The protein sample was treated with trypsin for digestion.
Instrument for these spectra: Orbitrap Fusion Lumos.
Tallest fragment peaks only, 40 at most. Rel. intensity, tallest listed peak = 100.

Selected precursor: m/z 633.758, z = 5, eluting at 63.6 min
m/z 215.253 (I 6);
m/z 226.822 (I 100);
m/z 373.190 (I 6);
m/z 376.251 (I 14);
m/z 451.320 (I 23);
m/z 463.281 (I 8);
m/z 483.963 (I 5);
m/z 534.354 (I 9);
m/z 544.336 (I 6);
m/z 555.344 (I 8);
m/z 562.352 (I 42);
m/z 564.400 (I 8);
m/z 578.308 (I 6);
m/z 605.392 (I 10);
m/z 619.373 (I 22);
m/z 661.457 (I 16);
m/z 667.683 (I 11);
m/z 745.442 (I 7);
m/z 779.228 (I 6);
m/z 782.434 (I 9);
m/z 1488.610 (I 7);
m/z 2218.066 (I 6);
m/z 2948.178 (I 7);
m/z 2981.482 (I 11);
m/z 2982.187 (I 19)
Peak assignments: 451.320 y_1; 463.281 b_2; 555.344 b_5++; 564.400 y_2; 578.308 b_3; 619.373 b_6++; 661.457 y_3; 782.434 b_9++
Interpretation: (tmtpro)-TGDVK(tmtpro)QPNDPGEITNEVTPIK(tmtpro), 0.90
Modified residues: a TMTpro tag on the N-terminus, a TMTpro tag on K5 and a TMTpro tag on K21; Calculated monoisotopic mass: 3163.7546 Da; Intensity explained: 27%; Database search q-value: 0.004; Order not fixed by the main ion series: T1-G2, V4-K5, P7-D9, P10-T18